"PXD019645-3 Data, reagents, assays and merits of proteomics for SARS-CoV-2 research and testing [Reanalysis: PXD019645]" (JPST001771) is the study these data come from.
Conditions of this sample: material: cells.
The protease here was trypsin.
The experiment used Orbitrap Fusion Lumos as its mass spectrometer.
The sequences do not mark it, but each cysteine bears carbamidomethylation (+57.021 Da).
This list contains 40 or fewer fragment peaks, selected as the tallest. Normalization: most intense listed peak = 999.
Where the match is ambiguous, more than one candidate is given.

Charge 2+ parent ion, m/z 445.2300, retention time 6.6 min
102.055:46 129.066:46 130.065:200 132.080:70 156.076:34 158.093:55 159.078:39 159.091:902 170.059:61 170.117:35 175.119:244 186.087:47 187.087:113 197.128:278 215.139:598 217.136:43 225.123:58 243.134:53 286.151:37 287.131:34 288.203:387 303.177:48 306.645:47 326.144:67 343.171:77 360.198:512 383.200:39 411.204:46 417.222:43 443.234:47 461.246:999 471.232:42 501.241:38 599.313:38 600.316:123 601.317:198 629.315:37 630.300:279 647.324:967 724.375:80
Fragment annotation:
- y1 +R, 175.119
- y2 +Q, 303.177
- y3 +G, 360.198
- y4 +T, 461.246
- y5 +W, 647.324
- b2 +EL, 243.134
- y1-NH3, 158.093
- y2-NH3, 286.151
- y3-NH3, 343.171
- y4-H2O, 443.234
- y5-H2O, 629.315
- y5-NH3, 630.300
- b2-H2O, 225.123
- b3-H2O, 411.204
- a1, 102.055
- a2, 215.139
- int. TG, 159.078
- int. GQ, 186.087
- immonium W, 159.091
Interpretation: ELWTGQR, probability 0.99
Modifications: none; Molecular formula: C39H60N12O12; Monoisotopic mass: 888.4454 Da; Intensity explained: 72%; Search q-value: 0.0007; Stretches of unproven order: E1-L2